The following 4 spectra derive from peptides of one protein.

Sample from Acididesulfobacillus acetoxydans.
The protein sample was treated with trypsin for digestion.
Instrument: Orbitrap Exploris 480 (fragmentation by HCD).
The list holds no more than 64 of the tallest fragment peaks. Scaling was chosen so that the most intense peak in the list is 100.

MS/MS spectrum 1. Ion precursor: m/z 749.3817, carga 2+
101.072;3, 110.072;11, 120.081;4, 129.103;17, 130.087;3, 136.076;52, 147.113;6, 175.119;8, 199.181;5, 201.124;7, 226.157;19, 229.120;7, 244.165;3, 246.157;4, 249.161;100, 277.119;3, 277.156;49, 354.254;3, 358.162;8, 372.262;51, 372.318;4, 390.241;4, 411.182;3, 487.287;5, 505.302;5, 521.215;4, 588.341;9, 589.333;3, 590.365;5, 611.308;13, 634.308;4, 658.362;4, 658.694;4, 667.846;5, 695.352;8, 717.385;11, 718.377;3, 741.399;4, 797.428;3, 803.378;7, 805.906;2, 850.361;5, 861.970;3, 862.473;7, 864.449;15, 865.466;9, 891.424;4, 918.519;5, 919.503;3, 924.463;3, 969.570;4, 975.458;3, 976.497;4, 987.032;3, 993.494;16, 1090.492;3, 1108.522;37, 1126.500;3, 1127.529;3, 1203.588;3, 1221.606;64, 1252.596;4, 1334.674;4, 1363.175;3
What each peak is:
| m/z | ion |
|---|---|
| 120.081 | imm(F) |
| 129.103 | y1-18 |
| 130.087 | y1-17 |
| 136.076 | imm(Y) |
| 147.113 | y1 |
| 201.124 | internal-LD-28 |
| 226.157 | internal-PK |
| 229.120 | internal-LD |
| 249.161 | a2 |
| 277.119 | internal-EF |
| 277.156 | b2 |
| 354.254 | y3-18 |
| 358.162 | internal-LDE |
| 372.262 | y3 |
| 390.241 | b3 |
| 487.287 | y4 |
| 588.341 | y5 |
| 611.308 | y10^2+ |
| 634.308 | b5 |
| 667.846 | y11^2+ |
| 717.385 | y6 |
| 864.449 | y7 |
| 993.494 | y8 |
| 1108.522 | y9 |
| 1126.500 | b9 |
| 1203.588 | y10-18 |
| 1221.606 | y10 |
Peptide call: YILDEFETDPKK
Confidence: secure, 99%
Lower-ranked matches: n/a

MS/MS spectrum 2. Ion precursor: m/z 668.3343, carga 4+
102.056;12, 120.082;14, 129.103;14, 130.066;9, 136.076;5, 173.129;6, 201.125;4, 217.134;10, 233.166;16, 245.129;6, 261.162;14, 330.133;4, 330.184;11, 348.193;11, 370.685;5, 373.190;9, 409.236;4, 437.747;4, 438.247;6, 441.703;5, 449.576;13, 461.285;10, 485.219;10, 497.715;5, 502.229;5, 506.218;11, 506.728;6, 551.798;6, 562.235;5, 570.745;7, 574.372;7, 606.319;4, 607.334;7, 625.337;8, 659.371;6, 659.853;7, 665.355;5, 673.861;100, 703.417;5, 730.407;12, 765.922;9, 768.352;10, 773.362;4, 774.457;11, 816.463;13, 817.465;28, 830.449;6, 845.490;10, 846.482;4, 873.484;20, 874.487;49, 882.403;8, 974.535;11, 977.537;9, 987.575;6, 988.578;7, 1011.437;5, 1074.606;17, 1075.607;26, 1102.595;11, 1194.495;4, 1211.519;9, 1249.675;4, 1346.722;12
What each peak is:
| m/z | ion |
|---|---|
| 102.056 | imm(E) |
| 120.082 | imm(F) |
| 129.103 | y1-18 |
| 217.134 | internal-PF-28 |
| 245.129 | internal-PF |
| 330.133 | internal-EEA |
| 373.190 | internal-PFQ |
| 441.703 | b7^2+ |
| 449.576 | y12^3+ |
| 461.285 | y4 |
| 485.219 | b4 |
| 497.715 | b8-17^2+ |
| 506.218 | b8^2+ |
| 551.798 | y10^2+ |
| 562.235 | b9-17^2+ |
| 570.745 | b9^2+ |
| 574.372 | y5 |
| 625.337 | y11^2+ |
| 665.355 | y12-17^2+ |
| 673.861 | y12^2+ |
| 703.417 | y6 |
| 730.407 | y13^2+ |
| 765.922 | y14^2+ |
| 768.352 | b6 |
| 774.457 | y7 |
| 830.449 | y15^2+ |
| 845.490 | y8 |
| 882.403 | b7 |
| 974.535 | y9 |
| 1011.437 | b8 |
| 1102.595 | y10 |
| 1194.495 | b10-17 |
| 1211.519 | b10 |
| 1249.675 | y11 |
| 1346.722 | y12 |
Peptide call: M(+15.99)VHTPWNEEAIPFQEAAEIGTRK
Confidence: secure, 99%
Lower-ranked matches: n/a

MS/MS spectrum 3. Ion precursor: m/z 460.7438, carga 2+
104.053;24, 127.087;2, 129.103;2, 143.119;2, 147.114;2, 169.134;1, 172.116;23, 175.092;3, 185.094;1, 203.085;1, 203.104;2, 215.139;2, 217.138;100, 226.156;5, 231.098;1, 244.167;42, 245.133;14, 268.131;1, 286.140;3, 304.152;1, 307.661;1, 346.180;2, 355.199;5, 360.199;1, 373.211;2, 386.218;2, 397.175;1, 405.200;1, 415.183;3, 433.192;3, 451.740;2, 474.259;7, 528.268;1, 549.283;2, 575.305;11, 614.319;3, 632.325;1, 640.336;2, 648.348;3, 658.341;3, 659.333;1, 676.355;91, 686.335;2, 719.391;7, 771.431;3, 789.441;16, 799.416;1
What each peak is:
| m/z | ion |
|---|---|
| 104.053 | imm(M) |
| 129.103 | y1-18 |
| 147.114 | y1 |
| 185.094 | internal-TT-18 |
| 203.104 | internal-TT |
| 215.139 | internal-IT |
| 217.138 | a2 |
| 226.156 | y2-18 |
| 231.098 | internal-TE |
| 244.167 | y2 |
| 245.133 | b2 |
| 286.140 | internal-TTT-18 |
| 304.152 | internal-TTT |
| 346.180 | b3 |
| 355.199 | y3-18 |
| 373.211 | y3 |
| 386.218 | y7-18^2+ |
| 433.192 | internal-TTTE |
| 451.740 | parent-18^2+ |
| 474.259 | y4 |
| 575.305 | y5 |
| 658.341 | y6-18 |
| 659.333 | y6-17 |
| 676.355 | y6 |
| 771.431 | y7-18 |
| 789.441 | y7 |
Peptide call: MITTTEPK
Confidence: secure, 99%
Lower-ranked matches: n/a

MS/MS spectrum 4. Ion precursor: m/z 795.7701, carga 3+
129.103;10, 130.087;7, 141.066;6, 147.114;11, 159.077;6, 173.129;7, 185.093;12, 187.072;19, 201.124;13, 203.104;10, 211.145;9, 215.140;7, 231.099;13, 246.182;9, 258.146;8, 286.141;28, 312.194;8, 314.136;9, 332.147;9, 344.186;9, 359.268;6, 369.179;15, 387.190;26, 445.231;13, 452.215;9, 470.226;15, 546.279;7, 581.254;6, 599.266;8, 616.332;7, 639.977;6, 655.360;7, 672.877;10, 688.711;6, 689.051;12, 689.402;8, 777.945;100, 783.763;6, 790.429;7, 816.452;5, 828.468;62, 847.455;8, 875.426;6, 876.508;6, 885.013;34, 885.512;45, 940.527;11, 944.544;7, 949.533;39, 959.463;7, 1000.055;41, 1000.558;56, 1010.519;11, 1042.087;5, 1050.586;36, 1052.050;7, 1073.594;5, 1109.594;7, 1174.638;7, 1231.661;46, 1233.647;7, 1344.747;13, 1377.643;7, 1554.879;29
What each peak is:
| m/z | ion |
|---|---|
| 129.103 | y1-18 |
| 130.087 | y1-17 |
| 147.114 | y1 |
| 159.077 | a2 |
| 173.129 | internal-VT-28 |
| 185.093 | internal-TT-18 |
| 187.072 | b2 |
| 201.124 | internal-VT |
| 203.104 | internal-TT |
| 211.145 | internal-PL |
| 215.140 | internal-IT |
| 231.099 | internal-TE |
| 246.182 | y2 |
| 258.146 | a3 |
| 286.141 | b3 |
| 312.194 | internal-ITP |
| 314.136 | internal-TTE-18 |
| 332.147 | internal-TTE |
| 344.186 | internal-TEI |
| 359.268 | y3 |
| 369.179 | b4-18 |
| 387.190 | b4 |
| 445.231 | internal-TTEI |
| 470.226 | b5-18 |
| 599.266 | b6-18 |
| 616.332 | y11^2+ |
| 672.877 | y12^2+ |
| 777.945 | y14^2+ |
| 816.452 | y7 |
| 828.468 | y15^2+ |
| 885.013 | y16^2+ |
| 885.512 | y16^2+ isotope |
| 940.527 | y17-18^2+ |
| 944.544 | y8 |
| 949.533 | y17^2+ |
| 1000.055 | y18^2+ |
| 1000.558 | y18^2+ isotope |
| 1050.586 | y19^2+ |
| 1073.594 | y9 |
| 1174.638 | y10 |
| 1231.661 | y11 |
| 1344.747 | y12 |
| 1554.879 | y14 |
Peptide call: ADVTTEITPLIGTEKQAEELVK
Confidence: secure, 99%
Lower-ranked matches: n/a

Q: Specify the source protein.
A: Stage IV sporulation protein A (DEACI_2607, A0A8S0Y3G1).

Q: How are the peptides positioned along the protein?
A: MITTTEPK (67-74), MVHTPWNEEAIPFQEAAEIGTRK (119-141), ADVTTEITPLIGTEKQAEELVK (407-428), YILDEFETDPKK (429-440).

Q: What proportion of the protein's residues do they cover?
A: Coverage: 65 of 494 residues, 13%.